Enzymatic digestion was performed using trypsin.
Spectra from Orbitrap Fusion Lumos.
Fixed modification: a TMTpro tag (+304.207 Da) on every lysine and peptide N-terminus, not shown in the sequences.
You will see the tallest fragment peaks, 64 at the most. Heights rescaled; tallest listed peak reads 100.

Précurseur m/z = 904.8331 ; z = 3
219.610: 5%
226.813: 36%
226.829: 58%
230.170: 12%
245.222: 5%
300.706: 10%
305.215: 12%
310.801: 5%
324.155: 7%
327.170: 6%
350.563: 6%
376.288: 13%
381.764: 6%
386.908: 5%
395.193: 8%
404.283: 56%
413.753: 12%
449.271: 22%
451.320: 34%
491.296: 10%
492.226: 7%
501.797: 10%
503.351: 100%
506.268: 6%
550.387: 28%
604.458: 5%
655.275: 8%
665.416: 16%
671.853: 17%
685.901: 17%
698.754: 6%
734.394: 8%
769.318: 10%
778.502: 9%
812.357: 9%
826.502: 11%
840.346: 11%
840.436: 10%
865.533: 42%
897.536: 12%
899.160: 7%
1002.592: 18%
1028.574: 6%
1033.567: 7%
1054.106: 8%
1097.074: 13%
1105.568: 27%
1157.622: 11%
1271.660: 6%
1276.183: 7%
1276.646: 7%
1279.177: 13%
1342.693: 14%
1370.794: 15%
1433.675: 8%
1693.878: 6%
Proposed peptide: VVPPEAMENAPASLHSLDVK (prob. 99%)
Calculated mass: 2711.4813 Da
Mass error: -1.4 ppm
Share of listed intensity explained: 61%
Cleavages seen: 14 of 19
Stretches of unproven order: P3-E5, P11-L14
Interpreted peaks: 305.215: intact tag; 324.155: PPE internal; 376.288: a_1; 395.193: PPEA internal; 404.283: b_1; 451.320: y_1; 501.797: y_6^2; 503.351: b_2; 506.268: PASLH internal; 550.387: y_2; 655.275: PPEAME internal; 665.416: y_3; 685.901: y_10^2; 778.502: y_4; 826.502: b_5; 865.533: y_5; 897.536: b_6; 899.160: precursor-NH3^3; 1002.592: y_6; 1028.574: b_7; 1097.074: y_18-NH3^2; 1105.568: y_18^2; 1157.622: b_8; 1271.660: b_9; 1342.693: b_10; 1370.794: y_10; 1693.878: b_14-NH3